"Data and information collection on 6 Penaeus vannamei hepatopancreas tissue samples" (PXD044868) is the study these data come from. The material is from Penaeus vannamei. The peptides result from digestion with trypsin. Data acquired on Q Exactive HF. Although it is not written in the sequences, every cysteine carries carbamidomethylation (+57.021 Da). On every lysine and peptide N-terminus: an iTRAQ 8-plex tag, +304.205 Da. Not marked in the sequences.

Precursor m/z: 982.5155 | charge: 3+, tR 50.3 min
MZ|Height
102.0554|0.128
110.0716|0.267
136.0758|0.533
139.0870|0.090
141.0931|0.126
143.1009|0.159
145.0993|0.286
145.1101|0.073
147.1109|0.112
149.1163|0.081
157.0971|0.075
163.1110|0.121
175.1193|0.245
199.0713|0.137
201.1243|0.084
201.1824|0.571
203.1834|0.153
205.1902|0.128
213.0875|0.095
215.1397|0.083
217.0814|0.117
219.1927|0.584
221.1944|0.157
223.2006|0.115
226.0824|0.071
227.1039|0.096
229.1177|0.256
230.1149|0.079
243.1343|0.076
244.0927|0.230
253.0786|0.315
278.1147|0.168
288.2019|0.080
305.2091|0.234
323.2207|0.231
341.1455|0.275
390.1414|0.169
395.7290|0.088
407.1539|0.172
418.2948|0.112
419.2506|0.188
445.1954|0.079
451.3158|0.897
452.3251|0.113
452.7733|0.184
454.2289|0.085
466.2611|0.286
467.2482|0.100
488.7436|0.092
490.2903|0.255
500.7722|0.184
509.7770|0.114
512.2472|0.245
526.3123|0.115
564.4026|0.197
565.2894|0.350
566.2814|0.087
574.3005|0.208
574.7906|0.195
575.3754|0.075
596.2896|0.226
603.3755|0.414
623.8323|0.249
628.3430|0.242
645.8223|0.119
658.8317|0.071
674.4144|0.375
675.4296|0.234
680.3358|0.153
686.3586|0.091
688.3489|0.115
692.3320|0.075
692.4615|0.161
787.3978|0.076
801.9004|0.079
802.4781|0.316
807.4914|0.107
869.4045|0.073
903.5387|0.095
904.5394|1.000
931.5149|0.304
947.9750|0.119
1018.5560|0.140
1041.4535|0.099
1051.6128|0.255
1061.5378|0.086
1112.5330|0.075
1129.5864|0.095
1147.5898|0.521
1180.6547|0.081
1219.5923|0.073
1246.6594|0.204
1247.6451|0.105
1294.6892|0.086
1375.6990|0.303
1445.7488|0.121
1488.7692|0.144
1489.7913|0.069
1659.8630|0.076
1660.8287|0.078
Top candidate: NALAQESEVELYNEFPDQIK
Conf.: very high, 99%
Formula: C117[13C]14H205N31[15N]2O43
Precursor mass error: -1.1 ppm
Share of listed intensity explained: 43%
Bond coverage: 19 of 19
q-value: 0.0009
Identified fragments:
451.3158 → y1
564.4026 → y2
692.4615 → y3
807.4914 → y4
904.5394 → y5
452.7733 → y5^2
1051.6128 → y6
526.3123 → y6^2
1180.6547 → y7
1294.6892 → y8
419.2506 → b1
490.2903 → b2
603.3755 → b3
674.4144 → b4
802.4781 → b5
931.5149 → b6
1018.5560 → b7
1147.5898 → b8
1246.6594 → b9
1375.6990 → b10
1488.7692 → b11
675.4296 → y3-NH3
395.7290 → y4-NH3^2
1129.5864 → b8-H2O
575.3754 → a3
341.1455 → int(PDQ)
407.1539 → int(YNE)
445.1954 → int(ESEV)
454.2289 → int(PDQI)
102.0554 → imm E
136.0758 → imm Y